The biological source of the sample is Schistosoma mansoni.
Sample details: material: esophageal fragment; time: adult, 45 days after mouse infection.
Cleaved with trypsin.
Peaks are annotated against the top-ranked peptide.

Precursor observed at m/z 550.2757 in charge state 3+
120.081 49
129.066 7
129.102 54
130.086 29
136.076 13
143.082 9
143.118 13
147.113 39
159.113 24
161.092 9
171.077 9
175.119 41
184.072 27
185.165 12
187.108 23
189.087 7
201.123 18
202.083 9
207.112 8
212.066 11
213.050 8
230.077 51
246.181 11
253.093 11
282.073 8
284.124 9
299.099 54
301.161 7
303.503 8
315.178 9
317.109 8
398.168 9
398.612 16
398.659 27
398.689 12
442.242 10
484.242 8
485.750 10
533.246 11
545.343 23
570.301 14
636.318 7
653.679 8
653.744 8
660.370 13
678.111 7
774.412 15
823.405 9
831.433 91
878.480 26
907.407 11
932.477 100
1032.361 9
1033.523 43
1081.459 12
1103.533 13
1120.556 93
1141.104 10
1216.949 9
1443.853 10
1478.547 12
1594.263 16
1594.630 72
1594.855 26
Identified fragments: 159.11 int(SV-CO), 161.09 int(ST-CO), 171.08 int(ST-H2O), 175.12 y1, 187.11 int(SV), 189.09 int(ST), 201.12 int(LS), 202.08 a2, 212.07 b2-H2O, 213.05 b2-NH3, 230.08 b2, 299.10 b3-H2O, 317.11 b3, 398.17 b4-H2O, 545.34 y4, 660.37 y5, 774.41 y6, 831.43 y7, 932.48 y8, 1033.52 y9, 1103.53 y10-NH3, 1120.56 y10
Best match: NDSVLSTTGNDEIKR
P(correct): 99%
Formula: C66H113N21O28 | Share of listed intensity explained: 50% | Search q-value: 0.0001 | Protein: Putative spfh domain / Band 7 family protein (G4V8L7) | Protein's organism: Schistosoma mansoni | Order not fixed by the main ion series: N1-D2, V4-L5, E12-K14